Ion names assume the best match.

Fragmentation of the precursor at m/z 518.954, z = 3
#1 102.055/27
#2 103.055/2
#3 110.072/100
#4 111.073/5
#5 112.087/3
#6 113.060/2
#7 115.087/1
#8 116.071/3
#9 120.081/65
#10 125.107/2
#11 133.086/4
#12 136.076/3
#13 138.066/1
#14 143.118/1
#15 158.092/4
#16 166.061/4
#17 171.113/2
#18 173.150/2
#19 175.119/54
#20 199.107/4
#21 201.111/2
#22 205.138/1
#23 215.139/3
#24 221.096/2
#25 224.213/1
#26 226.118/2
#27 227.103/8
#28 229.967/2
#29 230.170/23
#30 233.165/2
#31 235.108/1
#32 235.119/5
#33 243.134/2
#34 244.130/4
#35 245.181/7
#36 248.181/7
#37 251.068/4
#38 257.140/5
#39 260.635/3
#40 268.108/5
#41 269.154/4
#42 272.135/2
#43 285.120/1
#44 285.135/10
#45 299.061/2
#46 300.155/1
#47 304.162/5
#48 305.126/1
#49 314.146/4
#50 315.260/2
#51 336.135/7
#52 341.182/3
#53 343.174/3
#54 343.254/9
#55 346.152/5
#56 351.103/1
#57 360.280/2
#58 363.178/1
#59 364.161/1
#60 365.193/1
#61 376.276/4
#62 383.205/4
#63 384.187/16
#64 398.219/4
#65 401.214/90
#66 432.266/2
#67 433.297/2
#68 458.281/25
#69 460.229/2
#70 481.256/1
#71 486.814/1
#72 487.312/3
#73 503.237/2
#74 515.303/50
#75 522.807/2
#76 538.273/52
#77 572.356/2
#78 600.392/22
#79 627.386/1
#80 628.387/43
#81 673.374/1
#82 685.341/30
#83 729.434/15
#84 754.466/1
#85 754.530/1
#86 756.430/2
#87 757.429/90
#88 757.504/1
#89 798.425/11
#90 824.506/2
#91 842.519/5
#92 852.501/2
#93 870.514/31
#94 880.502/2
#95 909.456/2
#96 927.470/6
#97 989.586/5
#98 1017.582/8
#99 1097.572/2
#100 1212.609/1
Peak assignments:
175.119	y1 +R
304.162	y2 +E
401.214	y3 +P
201.111	y3(2+)
538.273	y4 +H
685.341	y5 +F
343.174	y5(2+)
798.425	y6 +L
927.470	y7 +E
1097.572	y9 +GL
1212.609	y10 +D
343.254	b1 +[TMT6plex]-L
458.281	b2 +D
515.303	b3 +G
628.387	b4 +L
757.429	b5 +E
870.514	b6 +L
1017.582	b7 +F
158.092	y1-NH3
383.205	y3-H2O
384.187	y3-NH3
260.635	y4-H2O(2+)
909.456	y7-H2O
852.501	b6-H2O
315.260	a1
487.312	a3
600.392	a4
729.434	a5
842.519	a6
989.586	a7
143.118	internal GL-CO
171.113	internal GL
199.107	internal PE-CO
215.139	internal LE-CO
227.103	internal PE
235.119	internal HP
243.134	internal LE
257.140	internal FH-CO
285.135	internal FH
300.155	internal GLE
346.152	internal HPE-H2O
364.161	internal HPE
398.219	internal LFH
102.055	E immonium
110.072	H immonium
112.087	R-NH3 immonium
120.081	F immonium
230.170	cleaved tag
111.073	H immonium isotope
Peptide: [TMT6plex]-LDGLELFHPER (very high, 99%)
Theoretical neutral mass: 1553.8405 Da | Share of listed intensity explained: 88% | Backbone bonds with an ion: 10 of 10 | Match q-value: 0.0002

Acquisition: organism=Staphylococcus aureus. Sample conditions: tmt mix: ticagrelor doses and temperatures (2D thermal proteome profiling). The peptides result from digestion with trypsin. The mass spectrometer used for acquisition was Q Exactive.